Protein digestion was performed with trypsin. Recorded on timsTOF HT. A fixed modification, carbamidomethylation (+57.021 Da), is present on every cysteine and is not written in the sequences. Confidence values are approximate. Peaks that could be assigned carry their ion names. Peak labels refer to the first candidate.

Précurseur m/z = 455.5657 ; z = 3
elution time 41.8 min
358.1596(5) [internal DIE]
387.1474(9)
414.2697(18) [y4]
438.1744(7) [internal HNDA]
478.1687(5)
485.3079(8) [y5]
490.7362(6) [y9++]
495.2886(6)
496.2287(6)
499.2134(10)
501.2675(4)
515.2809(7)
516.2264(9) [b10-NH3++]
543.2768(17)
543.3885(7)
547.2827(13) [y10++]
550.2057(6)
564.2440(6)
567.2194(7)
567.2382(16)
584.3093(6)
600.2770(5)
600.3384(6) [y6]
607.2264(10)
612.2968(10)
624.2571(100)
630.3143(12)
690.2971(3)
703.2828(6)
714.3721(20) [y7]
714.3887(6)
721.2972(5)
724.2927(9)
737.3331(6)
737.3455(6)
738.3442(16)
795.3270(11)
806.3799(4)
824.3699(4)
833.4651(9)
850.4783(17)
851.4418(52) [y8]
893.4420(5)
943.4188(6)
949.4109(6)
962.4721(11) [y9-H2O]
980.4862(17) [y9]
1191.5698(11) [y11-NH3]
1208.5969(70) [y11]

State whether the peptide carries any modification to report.
No reportable modification.

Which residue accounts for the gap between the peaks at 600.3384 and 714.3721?
With a residue mass of 114.0429, asparagine (N) matches the gap of 114.0337.

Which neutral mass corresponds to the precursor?
1363.675 Da, found by subtracting 1.00728 from the m/z and multiplying the difference by 3.

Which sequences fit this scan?
GVDIEHNDAPGLK (0.99)

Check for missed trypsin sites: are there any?
Count: 0.

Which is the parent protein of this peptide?
Uncharacterized protein (A0A6M4B9T0, Pseudomonas phage), residues 593 to 605.

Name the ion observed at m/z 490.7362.
Ion y9++ is the peak at m/z 490.7362: the last 9 residues (EHNDAPGLK), charge 2+.

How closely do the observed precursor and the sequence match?
+1.5 ppm, based on a calculated m/z of 455.5650.